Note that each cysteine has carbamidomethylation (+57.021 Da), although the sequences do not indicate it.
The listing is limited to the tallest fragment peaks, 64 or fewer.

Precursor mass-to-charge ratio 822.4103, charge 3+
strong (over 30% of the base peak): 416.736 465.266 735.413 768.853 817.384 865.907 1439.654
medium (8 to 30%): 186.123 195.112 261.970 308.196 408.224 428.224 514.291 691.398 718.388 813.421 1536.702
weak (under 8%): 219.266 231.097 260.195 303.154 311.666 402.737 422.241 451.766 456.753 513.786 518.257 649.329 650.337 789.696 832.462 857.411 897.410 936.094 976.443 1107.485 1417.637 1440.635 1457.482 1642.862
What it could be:
#1 GKQNPPIPPPPETTNEEYDTIK: high, 90%
Modified residues: none | Elemental formula: C109H169N27O38 | Error: -1.3 ppm | Intensity explained: 83% | Source protein: Uncharacterized protein (TRIADDRAFT_55083, B3RQR1) | Observed mass: 2464.209 Da
Labelled peaks:
y_2 260.195
y_7 897.410
y_12 1439.654
y_13 1536.702
y_13++ 768.853
y_14++ 817.384
y_15++ 865.907
b_2 186.123
b_4 428.224
b_6++ 311.666
b_7 735.413
b_8 832.462
b_8++ 416.736
b_9++ 465.266
b_10++ 513.786
y_15-NH3++ 857.411
b_6-NH3++ 303.154
b_7-NH3 718.388
b_8-NH3++ 408.224
b_9-NH3++ 456.753
internal-PP 195.112
internal-ET 231.097
internal-PPI 308.196
internal-NPPI 422.241
internal-PPPPE 518.257

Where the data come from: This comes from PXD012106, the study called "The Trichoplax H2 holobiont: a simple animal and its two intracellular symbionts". Sample: Trichoplax sp. H2. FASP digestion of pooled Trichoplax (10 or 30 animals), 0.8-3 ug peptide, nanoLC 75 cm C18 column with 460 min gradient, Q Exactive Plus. Sample conditions: material: whole animals. The proteins had been digested by trypsin. Fragmented using HCD.